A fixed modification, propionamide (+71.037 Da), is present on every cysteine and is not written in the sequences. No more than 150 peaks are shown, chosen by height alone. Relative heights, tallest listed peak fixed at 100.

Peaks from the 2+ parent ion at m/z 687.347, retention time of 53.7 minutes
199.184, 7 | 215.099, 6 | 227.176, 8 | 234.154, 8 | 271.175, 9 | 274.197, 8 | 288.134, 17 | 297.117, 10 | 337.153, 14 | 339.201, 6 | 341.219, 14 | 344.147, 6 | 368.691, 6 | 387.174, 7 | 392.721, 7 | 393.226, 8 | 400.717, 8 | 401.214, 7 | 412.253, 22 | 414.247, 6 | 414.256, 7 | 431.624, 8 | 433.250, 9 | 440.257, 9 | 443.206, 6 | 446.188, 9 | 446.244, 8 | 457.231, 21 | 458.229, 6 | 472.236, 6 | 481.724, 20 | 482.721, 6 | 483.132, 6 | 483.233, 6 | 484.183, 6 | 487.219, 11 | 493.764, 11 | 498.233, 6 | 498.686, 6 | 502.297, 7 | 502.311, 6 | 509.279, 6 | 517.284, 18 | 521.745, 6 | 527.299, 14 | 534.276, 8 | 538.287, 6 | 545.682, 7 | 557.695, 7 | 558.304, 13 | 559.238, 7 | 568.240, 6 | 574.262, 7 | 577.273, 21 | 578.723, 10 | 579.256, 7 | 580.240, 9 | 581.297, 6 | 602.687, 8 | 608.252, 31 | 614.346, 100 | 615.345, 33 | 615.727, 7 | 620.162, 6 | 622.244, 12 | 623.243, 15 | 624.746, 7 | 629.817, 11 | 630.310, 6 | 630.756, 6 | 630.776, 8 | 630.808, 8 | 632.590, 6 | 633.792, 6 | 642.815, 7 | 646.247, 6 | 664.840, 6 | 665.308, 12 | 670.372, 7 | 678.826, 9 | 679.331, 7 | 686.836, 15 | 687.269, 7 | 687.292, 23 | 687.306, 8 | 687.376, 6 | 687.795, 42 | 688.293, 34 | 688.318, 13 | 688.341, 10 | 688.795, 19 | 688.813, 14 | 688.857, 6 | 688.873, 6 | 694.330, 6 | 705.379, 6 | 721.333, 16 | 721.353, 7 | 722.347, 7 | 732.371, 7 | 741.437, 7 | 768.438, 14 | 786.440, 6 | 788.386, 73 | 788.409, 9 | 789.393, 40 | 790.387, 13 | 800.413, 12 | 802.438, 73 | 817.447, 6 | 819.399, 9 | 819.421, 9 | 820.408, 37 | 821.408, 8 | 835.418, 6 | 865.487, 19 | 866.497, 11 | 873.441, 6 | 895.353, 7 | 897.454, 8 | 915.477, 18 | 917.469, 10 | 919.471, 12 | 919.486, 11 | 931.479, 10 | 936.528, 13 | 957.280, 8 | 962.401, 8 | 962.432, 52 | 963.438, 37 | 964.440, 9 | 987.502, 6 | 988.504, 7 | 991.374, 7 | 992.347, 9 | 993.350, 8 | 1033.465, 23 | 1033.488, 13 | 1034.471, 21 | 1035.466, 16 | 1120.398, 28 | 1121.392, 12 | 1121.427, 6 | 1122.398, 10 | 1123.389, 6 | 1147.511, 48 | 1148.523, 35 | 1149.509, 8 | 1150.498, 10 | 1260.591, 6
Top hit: LLNACCPGWVR 99%
PTMs: only the fixed ones
Calculated monoisotopic mass: 1372.6744 Da
Matched intensity: 32%
Bonds covered: 7 of 10
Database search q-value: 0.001
Source protein: Carbonyl reductase [NADPH] 1 (CBR1, P16152)
Position in protein: 222-232
Observed mass: 1372.679 Da
Marked peaks: 199.184 a2 | 227.176 b2 | 341.219 b3 | 412.253 b4 | 481.724 y7^2+ | 517.284 y4 | 574.262 y9^2+ | 614.346 y5 | 615.345 y5 isotope | 630.808 y10^2+ | 678.826 p-17^2+ | 679.331 p-17^2+ isotope | 788.386 y6 | 789.393 y6 isotope | 962.432 y7 | 963.438 y7 isotope | 964.440 y7 2nd isotope | 1033.465 y8 | 1034.471 y8 isotope | 1035.466 y8 2nd isotope | 1147.511 y9 | 1148.523 y9 isotope | 1260.591 y10

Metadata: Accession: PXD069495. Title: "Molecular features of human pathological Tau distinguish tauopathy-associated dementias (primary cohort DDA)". The biological source of the sample is Homo sapiens. Protease: trypsin. Measurements were performed with timsTOF Pro as the instrument.